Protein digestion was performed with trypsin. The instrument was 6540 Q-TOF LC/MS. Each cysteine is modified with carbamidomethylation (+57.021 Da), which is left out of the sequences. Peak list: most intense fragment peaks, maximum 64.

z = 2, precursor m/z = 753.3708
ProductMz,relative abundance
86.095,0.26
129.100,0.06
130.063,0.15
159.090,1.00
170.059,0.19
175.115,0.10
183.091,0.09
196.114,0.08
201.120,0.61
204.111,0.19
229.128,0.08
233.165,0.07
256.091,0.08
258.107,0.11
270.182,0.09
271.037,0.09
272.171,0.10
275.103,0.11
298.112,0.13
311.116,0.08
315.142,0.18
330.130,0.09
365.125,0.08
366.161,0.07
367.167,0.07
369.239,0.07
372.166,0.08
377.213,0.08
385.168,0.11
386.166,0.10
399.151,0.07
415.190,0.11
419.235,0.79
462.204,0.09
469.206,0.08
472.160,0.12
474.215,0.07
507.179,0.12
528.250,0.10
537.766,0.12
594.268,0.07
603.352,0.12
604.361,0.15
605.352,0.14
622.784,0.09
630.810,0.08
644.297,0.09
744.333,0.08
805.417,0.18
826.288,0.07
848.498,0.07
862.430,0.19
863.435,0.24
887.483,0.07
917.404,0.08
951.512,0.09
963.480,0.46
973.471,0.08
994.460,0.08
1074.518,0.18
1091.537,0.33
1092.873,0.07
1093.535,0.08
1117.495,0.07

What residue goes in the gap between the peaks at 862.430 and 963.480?
The step is 101.050; threonine (T) has residue mass 101.048 and matches it.

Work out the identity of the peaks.
159.090 [immonium W], 419.235 [y3], 201.120 [a2], 963.480 [y9], 1091.537 [y10], 86.095 [immonium L/I], 862.430 [y8], 805.417 [y7], 315.142 [internal-WQ], 1074.518 [y10-NH3], 603.352 [y5], 537.766 [y10-NH3++], 415.190 [b3], 175.115 [y1], 644.297 [b5]

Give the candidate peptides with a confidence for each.
DLWQTGSDALPFR
Est. probability: 0.99

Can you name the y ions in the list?
y1, y3, y5, y7, y8, y9 and y10.

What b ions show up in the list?
b3 and b5.

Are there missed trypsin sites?
No.